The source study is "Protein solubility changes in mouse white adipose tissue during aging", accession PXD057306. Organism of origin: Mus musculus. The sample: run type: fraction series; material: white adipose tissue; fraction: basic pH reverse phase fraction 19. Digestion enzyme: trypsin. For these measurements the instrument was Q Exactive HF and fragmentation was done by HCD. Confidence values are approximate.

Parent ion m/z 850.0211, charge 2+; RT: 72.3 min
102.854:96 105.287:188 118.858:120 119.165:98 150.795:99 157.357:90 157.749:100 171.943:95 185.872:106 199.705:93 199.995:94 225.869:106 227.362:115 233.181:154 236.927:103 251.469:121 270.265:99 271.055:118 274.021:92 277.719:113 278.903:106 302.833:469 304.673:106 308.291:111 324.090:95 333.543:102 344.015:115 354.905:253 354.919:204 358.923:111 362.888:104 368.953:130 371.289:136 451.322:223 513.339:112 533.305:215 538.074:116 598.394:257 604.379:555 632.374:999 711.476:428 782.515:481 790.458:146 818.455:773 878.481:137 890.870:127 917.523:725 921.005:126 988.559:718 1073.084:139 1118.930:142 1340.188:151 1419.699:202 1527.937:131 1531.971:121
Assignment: (tmtpro)-GGNVWVALFK(tmtpro) (confident)
Elemental formula: C69[13C]14H129N15[15N]4O18 | Calculated mass: 1698.0114 Da | Bonds covered: 7 of 9 | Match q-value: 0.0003 | Order taken from the database: G1-N3
Fragment matches:
mz,ion
451.322,y1
533.305,b3
598.394,y2
604.379,a4
632.374,b4
711.476,y3
782.515,y4
790.458,a5
818.455,b5
917.523,b6
988.559,b7